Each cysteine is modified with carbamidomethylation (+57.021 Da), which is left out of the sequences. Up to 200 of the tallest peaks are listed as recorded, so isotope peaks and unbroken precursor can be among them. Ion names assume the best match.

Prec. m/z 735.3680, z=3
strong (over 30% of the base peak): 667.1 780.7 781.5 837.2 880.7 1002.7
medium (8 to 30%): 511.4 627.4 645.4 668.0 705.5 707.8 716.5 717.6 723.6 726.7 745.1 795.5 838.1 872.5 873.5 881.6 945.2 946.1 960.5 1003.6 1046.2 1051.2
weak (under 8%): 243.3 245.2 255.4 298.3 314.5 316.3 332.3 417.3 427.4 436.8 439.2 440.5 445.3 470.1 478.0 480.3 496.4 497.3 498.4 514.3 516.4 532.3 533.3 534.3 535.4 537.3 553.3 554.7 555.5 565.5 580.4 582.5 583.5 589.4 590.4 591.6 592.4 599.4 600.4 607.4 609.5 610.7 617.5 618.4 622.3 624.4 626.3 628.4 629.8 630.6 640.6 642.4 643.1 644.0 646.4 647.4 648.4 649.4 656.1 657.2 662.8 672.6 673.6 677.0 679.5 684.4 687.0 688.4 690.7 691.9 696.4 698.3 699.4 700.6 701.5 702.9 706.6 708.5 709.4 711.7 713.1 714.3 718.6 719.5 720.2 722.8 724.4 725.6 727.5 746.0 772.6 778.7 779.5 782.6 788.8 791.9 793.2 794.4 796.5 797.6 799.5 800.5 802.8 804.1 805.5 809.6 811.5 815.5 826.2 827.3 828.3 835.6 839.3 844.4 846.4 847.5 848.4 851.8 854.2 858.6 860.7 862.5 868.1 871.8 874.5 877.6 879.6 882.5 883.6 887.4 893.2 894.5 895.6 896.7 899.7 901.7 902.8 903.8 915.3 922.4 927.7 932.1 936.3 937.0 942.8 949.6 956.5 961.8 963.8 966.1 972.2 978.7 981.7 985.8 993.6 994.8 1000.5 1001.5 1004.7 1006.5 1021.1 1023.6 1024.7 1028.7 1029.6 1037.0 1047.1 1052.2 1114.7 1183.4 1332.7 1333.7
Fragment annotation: b3 = 316.3 | b4 = 445.3 | b5 = 532.3 | b6-H2O = 627.4 | b6-H2O isotope = 628.4 | b6 = 645.4 | b6 isotope = 646.4 | y5 = 648.4 | y5 isotope = 649.4 | y11²⁺ = 667.1 | b13²⁺ = 705.5 | b7 = 716.5 | y12²⁺ = 745.1 | y13²⁺ = 780.7 | y6 = 795.5 | y6 isotope = 796.5 | y14²⁺ = 837.2 | b8 = 872.5 | b8 isotope = 873.5 | y15²⁺ = 880.7 | y7 = 894.5 | y7 isotope = 895.6 | y16²⁺ = 945.2 | y17²⁺ = 1002.7 | y8 = 1023.6 | y8 isotope = 1024.7 | y18²⁺ = 1046.2 | y11 = 1332.7 | y11 isotope = 1333.7
Likeliest peptide: LSDESLARPPDEVFDIICK
Certainty: near certain
Mods: only the fixed ones
Calculated mass: 2203.0831 Da
Mass error: -0.4 ppm
Bond coverage: 12 of 18
Observed mass: 2203.082 Da
Order not shown by the fragments: P9-D11, D15-K19

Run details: The biological material was derived from Magallana gigas. Experimental condition: material: gill mitochondria; extract: phosphoprotein-enriched mitochondrial proteins. Proteins were subjected to digestion with trypsin. Fragmentation technique: CID. Fragments were measured at unit resolution, so match them within 0.5 m/z.